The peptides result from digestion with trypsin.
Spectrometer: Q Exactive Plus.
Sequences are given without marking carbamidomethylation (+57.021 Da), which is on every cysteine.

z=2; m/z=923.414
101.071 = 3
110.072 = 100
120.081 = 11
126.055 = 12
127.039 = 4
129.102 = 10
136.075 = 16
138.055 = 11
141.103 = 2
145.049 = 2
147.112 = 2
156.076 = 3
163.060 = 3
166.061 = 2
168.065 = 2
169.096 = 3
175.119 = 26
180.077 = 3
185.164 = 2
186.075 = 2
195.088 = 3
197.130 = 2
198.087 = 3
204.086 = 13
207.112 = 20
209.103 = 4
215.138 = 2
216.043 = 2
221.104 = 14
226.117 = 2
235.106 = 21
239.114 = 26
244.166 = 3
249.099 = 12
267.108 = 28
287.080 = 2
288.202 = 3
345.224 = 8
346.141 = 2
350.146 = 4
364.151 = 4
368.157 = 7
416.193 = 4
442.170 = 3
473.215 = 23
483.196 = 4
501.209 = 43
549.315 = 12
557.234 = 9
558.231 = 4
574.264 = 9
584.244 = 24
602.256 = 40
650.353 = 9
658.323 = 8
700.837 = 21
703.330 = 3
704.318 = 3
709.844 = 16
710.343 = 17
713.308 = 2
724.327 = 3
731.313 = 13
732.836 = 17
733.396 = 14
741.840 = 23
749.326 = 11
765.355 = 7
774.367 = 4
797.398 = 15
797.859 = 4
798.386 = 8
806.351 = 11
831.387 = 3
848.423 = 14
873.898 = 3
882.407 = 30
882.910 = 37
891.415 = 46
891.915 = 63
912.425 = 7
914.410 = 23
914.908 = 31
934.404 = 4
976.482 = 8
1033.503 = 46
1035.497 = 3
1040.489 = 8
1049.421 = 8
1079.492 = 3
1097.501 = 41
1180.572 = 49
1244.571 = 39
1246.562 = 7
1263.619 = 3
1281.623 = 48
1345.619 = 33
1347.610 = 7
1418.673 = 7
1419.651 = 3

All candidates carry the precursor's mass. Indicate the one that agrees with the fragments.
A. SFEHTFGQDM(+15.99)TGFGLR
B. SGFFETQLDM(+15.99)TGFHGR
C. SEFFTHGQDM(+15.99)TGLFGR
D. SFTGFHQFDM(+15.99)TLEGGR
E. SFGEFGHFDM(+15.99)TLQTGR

A fits best.

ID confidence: 0.99
Fragment annotation: y(1) at 175.12, y(2) at 288.20, y(3) at 345.22, y(5) at 549.32, y(6) at 650.35, y(7) at 797.40, y(8) at 912.43, y(9) at 1040.49, y(10) at 1097.50, y(11) at 1244.57, y(12) at 1345.62, y(13)^2+ at 741.84, b(2) at 235.11, b(3) at 364.15, b(4) at 501.21, b(5) at 602.26, b(6) at 749.33, b(7) at 806.35, b(8) at 934.40, b(9) at 1049.42, y(7)-CH4SO at 733.40, y(8)-CH4SO at 848.42, y(9)-CH4SO at 976.48, y(10)-CH4SO at 1033.50, y(10)-H2O at 1079.49, y(11)-CH4SO at 1180.57, y(12)-CH4SO at 1281.62, y(13)-CH4SO at 1418.67, y(13)-CH4SO^2+ at 709.84, y(13)-H2O^2+ at 732.84, y(14)-NH3^2+ at 797.86, b(3)-H2O at 346.14, b(4)-H2O at 483.20, b(5)-H2O at 584.24, b(6)-H2O at 731.31, a(2) at 207.11, a(4) at 473.22, a(5) at 574.26, parent-CH4SO^2+ at 891.42, parent-H2O^2+ at 914.41, parent-NH3^2+ at 914.91, HT-H2O internal at 221.10, HT internal at 239.11, EH-H2O internal at 249.10, EH internal at 267.11, EHT-H2O internal at 350.15, EHT internal at 368.16, imm Q at 101.07, imm H at 110.07, imm F at 120.08, y(13)-CH4SO^2+ M+1 at 710.34, parent-CH4SO^2+ M+1 at 891.92